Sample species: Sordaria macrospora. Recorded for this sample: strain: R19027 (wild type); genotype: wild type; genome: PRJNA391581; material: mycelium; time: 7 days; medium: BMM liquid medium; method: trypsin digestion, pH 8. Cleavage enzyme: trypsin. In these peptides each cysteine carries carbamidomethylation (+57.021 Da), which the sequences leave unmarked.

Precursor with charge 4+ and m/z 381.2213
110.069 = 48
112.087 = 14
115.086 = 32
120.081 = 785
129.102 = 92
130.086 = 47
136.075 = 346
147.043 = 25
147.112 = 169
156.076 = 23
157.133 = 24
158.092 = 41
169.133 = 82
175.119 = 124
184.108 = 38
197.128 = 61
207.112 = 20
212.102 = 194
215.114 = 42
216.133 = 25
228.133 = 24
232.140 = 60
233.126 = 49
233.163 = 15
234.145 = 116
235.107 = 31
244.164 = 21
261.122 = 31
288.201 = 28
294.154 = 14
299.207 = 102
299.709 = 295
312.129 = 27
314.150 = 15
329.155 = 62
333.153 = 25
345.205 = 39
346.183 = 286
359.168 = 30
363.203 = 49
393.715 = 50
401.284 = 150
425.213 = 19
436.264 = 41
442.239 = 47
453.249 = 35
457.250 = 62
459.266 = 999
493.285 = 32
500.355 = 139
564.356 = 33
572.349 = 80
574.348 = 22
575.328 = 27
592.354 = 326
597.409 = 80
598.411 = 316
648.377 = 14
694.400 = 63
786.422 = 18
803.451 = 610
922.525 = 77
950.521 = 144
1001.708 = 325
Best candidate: KGIHGVPNFIINGR
Match confidence: 99%
Not ruled out: n/a
Calculated mass: 1520.8576 Da
Precursor error: -1.0 ppm
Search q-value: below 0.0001
What each peak is:
110.069,imm H
112.087,imm R-NH3
120.081,imm F
158.092,y1-NH3
169.133,int(VP-CO)
175.119,y1
184.108,int(PN-CO)
197.128,int(VP)
212.102,int(PN)
215.114,y2-NH3
228.133,int(IN)
232.140,y2
294.154,int(HGV)
299.207,b3
329.155,y3-NH3
345.205,b7++
346.183,y3
359.168,int(PNF)
393.715,b8-NH3++
436.264,b4
442.239,y4-NH3
457.250,y8-NH3++
459.266,y4
493.285,b5
564.356,a6
572.349,y5
574.348,b6-H2O
575.328,b6-NH3
592.354,b6
786.422,b8-NH3
803.451,b8
922.525,a9
950.521,b9